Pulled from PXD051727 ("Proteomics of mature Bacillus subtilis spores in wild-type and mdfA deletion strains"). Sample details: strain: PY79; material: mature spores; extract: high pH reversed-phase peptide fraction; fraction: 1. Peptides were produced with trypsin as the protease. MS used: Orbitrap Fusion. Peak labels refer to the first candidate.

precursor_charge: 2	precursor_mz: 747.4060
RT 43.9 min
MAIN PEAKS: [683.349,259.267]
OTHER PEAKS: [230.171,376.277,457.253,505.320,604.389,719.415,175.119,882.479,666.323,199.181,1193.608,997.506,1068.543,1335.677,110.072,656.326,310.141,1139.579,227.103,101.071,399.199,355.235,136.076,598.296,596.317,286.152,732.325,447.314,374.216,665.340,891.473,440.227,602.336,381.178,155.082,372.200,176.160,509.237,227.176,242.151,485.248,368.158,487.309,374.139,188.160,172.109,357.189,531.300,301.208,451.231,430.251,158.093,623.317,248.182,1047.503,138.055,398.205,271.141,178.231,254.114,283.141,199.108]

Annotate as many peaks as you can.
101.071 is Q immonium, 136.076 is Y immonium, 199.181 is a_2, 227.176 is b_2, 230.171 is cleaved tag, 271.141 is int QAA, 355.235 is b_3, 376.277 is y_1, 487.309 is y_2-H2O, 505.320 is y_2, 604.389 is y_3, 719.415 is y_4, 882.479 is y_5, 997.506 is y_6, 1068.543 is y_7, 1139.579 is y_8

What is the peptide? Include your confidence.
1) LIQAADYDVEK[TMT6plex], firm

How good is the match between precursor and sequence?
Theory gives m/z 747.4061; the error is then -0.1 ppm.

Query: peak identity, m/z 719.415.
m/z 719.415 represents y_4, namely the last 4 residues (DVEK), charge 1+.

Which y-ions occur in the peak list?
y1, y2, y3, y4, y5, y6, y7 and y8.